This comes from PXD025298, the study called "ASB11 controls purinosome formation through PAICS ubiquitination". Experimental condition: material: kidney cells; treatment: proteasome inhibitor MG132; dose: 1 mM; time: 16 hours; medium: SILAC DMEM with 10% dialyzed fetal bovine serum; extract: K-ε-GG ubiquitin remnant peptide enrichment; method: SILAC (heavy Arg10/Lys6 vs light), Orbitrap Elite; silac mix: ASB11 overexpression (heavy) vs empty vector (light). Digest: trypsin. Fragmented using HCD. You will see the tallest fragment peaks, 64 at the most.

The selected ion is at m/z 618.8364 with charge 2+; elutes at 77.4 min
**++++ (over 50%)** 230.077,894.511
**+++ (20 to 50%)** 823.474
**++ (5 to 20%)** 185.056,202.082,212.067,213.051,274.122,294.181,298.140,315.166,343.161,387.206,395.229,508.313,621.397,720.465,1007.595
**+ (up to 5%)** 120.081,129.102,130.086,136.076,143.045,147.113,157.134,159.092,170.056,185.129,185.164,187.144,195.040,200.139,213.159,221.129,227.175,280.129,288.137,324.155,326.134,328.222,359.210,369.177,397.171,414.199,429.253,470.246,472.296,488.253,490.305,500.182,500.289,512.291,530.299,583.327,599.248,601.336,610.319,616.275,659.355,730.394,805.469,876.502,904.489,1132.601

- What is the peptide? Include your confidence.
  DNIACVILTFK (0.99)

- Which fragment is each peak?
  {"immonium F": 120.081, "y1-H2O": 129.102, "y1-NH3": 130.086, "y1": 147.113, "internal-IA-CO": 157.134, "internal-IA": 185.129, "internal-VI-CO": 185.164, "a2": 202.082, "b2-H2O": 212.067, "b2-NH3": 213.051, "internal-VI": 213.159, "internal-IL": 227.175, "b2": 230.077, "internal-ACV": 274.122, "internal-IAC": 288.137, "y2": 294.181, "a3": 315.166, "b3-NH3": 326.134, "internal-ILT": 328.222, "b3": 343.161, "internal-IACV": 387.206, "y3": 395.229, "b4-NH3": 397.171, "b4": 414.199, "internal-CVIL": 429.253, "y4-H2O": 490.305, "b5-NH3": 500.182, "y4": 508.313, "b6-NH3": 599.248, "p-NH3²⁺": 610.319, "b6": 616.275, "y5": 621.397, "y6": 720.465, "y7-H2O": 805.469, "y7": 823.474, "y8-H2O": 876.502, "y8": 894.511, "y9": 1007.595}

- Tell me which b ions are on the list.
  b2, b3, b4 and b6.

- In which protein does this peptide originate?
  Glucose-6-phosphate 1-dehydrogenase (G6PD, P11413), residues 228 to 238.

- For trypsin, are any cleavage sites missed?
  Missed cleavages: none.